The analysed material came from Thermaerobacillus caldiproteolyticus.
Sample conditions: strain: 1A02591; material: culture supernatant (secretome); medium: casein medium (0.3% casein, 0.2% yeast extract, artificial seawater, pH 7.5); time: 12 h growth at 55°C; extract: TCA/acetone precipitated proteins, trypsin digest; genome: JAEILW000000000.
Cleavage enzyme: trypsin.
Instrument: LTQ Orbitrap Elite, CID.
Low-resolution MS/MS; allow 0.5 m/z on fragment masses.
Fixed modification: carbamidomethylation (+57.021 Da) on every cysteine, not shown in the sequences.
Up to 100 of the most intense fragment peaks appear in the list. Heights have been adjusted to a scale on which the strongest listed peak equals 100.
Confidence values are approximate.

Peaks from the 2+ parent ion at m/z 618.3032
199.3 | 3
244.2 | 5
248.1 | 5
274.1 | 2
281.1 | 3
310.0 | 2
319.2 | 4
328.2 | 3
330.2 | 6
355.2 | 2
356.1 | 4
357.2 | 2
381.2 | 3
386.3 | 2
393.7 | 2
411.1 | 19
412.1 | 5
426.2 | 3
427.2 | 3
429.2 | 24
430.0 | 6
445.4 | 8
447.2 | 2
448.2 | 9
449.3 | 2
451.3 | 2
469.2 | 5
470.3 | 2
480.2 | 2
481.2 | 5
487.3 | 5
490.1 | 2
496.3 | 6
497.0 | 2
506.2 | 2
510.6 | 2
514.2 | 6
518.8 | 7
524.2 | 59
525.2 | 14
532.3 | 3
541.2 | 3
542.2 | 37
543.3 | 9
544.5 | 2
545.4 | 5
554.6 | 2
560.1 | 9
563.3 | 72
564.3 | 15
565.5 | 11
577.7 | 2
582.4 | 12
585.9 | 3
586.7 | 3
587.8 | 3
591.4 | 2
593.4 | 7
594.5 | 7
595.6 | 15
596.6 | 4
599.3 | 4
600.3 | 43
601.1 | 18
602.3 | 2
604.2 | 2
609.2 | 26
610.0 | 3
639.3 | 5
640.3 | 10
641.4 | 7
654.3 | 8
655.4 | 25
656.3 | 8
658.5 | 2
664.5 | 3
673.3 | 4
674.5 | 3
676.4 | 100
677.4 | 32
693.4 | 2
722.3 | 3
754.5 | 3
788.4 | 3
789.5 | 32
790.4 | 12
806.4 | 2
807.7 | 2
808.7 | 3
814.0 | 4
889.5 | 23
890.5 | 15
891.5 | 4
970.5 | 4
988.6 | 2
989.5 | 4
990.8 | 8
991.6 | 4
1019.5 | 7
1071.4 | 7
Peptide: ESETLLDEATK
Assignment confidence: 99%
Formula: C51H86N12O23; Calculated mass: 1234.5929 Da; Cleavages seen: 8 of 10; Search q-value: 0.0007; From protein: Ribonuclease J (rnj, A0A7V9Z9K5); Protein positions: 496-506; Observed mass: 1234.592 Da
Identified fragments: 248.1 = y2 | 319.2 = y3 | 448.2 = y4 | 563.3 = y5 | 676.4 = y6 | 789.5 = y7 | 890.5 = y8 | 1019.5 = y9 | 447.2 = b4 | 560.1 = b5 | 673.3 = b6 | 788.4 = b7 | 429.2 = b4-H2O | 542.2 = b5-H2O | 655.4 = b6-H2O | 970.5 = b9-H2O | 1071.4 = b10-H2O | 609.2 = precursor-H2O 2+ | 430.0 = b4-H2O isotope | 449.3 = y4 isotope | 543.3 = b5-H2O isotope | 564.3 = y5 isotope | 656.3 = b6-H2O isotope | 677.4 = y6 isotope | 790.4 = y7 isotope | 891.5 = y8 isotope